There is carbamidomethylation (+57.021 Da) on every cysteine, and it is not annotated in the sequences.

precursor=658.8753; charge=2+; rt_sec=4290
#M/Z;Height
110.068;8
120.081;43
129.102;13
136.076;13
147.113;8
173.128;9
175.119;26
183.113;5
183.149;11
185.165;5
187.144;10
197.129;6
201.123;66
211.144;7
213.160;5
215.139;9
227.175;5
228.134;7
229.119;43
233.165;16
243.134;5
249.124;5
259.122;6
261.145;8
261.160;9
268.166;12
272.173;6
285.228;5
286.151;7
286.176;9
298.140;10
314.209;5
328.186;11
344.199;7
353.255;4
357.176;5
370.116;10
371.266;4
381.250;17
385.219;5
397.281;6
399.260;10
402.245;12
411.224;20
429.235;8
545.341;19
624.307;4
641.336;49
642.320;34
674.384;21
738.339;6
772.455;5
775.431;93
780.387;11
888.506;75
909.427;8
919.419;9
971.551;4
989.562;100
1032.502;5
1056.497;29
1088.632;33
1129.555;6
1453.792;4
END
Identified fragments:
989.562	y9
775.431	y7
201.123	a2
229.119	b2
1088.632	y10
175.119	y1
674.384	y6
411.224	b4-H2O
545.341	y5
328.186	b3
187.144	int TI-CO
215.139	int TI
429.235	b4
197.129	int TI-H2O
213.160	int IV
314.209	int IVT
185.165	int IV-CO
971.551	y9-H2O
First choice: DIVTITESIVAR
Chance of being right: 0.99
Other possibilities: none close
Monoisotopic mass: 1315.7347 Da | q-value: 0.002 | Order not shown by the fragments: D1-I2, S8-A11
Probable second peptide in the scan: FLFESELFER (2+, m/z 658.83): b2 261.160, b5 624.307, y6 780.387, y7 909.427, y8 1056.497

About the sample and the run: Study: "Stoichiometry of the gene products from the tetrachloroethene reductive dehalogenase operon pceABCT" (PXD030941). The digesting enzyme was trypsin. Data were collected on Orbitrap Exploris 480.